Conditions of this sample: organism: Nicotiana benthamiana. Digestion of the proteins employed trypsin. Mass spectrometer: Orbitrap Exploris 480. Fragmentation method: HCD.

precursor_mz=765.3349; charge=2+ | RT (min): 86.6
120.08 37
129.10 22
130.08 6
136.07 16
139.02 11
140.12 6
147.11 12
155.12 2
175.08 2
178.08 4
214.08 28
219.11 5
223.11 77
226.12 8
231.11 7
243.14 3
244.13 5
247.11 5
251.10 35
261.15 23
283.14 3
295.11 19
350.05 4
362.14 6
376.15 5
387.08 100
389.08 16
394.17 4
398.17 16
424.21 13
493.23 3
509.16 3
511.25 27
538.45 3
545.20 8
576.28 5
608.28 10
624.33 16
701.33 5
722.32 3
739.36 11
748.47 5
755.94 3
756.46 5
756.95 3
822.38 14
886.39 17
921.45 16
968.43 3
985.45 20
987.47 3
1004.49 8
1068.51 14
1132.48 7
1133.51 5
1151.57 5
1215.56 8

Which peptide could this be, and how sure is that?
SYFM[Oxidation]VM[Oxidation]DLSYNK
ID confidence: 99%

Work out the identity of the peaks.
147.11 y(1); 261.15 y(2); 424.21 y(3); 511.25 y(4); 624.33 y(5); 739.36 y(6); 886.39 y(7); 985.45 y(8); 493.23 y(8)^2+; 1132.48 y(9); 251.10 b(2); 398.17 b(3); 545.20 b(4); 129.10 y(1)-18; 130.08 y(1)-17; 243.14 y(2)-18; 244.13 y(2)-17; 921.45 y(8)-64; 968.43 y(8)-17; 1215.56 y(10)-64; 223.11 a(2); 219.11 int M[Oxidation]V-28; 247.11 int M[Oxidation]V; 295.11 int FM[Oxidation]; 362.14 int VM[Oxidation]D; 376.15 int M[Oxidation]DL; 394.17 int FM[Oxidation]V; 509.16 int M[Oxidation]VM[Oxidation]D; 120.08 imm. F; 136.07 imm. Y